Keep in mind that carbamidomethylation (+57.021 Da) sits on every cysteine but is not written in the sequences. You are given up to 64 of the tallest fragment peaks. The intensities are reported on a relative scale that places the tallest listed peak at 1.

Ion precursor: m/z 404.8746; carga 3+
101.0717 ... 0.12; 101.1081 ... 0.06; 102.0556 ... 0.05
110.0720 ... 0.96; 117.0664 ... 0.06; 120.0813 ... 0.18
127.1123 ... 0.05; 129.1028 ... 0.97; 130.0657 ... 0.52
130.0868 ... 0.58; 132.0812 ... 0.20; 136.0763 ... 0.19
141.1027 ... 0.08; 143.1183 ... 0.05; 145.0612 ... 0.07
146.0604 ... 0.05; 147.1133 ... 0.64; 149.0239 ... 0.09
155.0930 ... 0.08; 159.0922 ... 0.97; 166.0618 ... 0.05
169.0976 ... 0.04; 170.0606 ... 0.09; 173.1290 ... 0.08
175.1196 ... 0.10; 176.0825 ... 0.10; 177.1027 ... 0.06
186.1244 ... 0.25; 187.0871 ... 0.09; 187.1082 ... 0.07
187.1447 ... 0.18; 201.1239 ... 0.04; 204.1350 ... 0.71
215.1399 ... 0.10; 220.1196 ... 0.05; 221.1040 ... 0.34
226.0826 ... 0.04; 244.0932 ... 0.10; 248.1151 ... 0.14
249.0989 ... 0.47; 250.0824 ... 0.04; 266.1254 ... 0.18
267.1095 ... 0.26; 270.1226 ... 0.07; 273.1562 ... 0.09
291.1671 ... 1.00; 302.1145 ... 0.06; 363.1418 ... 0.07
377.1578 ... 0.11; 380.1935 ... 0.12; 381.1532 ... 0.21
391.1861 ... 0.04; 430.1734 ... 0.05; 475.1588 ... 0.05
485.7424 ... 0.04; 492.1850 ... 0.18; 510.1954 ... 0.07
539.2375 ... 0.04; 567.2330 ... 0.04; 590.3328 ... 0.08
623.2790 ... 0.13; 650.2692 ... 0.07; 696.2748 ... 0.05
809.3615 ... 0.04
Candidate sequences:
* IQ(+0.98)HQDWLSGK (98%)
Formula: C54H81N15O17
Monoisotopic mass: 1211.5935 Da
Intensity explained: 67%
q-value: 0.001
Stretches of unproven order: I1-Q2, Q4-D5
Ions assigned:
| m/z | ion |
|---|---|
| 291.1671 | y3 |
| 129.1028 | y1-H2O |
| 159.0922 | immonium W |
| 110.0720 | immonium H |
| 204.1350 | y2 |
| 147.1133 | y1 |
| 130.0868 | y1-NH3 |
| 267.1095 | int Q(+0.98)H |
| 186.1244 | y2-H2O |
| 381.1532 | int HQD |
| 266.1254 | int HQ |
| 623.2790 | b5 |
| 380.1935 | b3 |
| 101.0717 | immonium Q |
| 215.1399 | a2 |
| 244.0932 | int QD |
| 273.1562 | y3-H2O |
| 173.1290 | int LS-CO |
| 590.3328 | y5 |
| 510.1954 | int Q(+0.98)HQD |
| 187.1082 | y2-NH3 |
| 145.0612 | int SG |
| 101.1081 | immonium K |
| 302.1145 | int DW |
| 117.0664 | int SG-CO |
| 430.1734 | int QDW |
| 201.1239 | int LS |
| 567.2330 | int HQDW |
| 809.3615 | b6 |
| 485.7424 | y8++ |

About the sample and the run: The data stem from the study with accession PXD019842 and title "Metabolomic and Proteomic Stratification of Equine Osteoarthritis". Species of origin: Equus caballus. The sample: material: synovial fluid; extract: native (no depletion). Cleaved with trypsin. Mass spectrometer used: Q Exactive.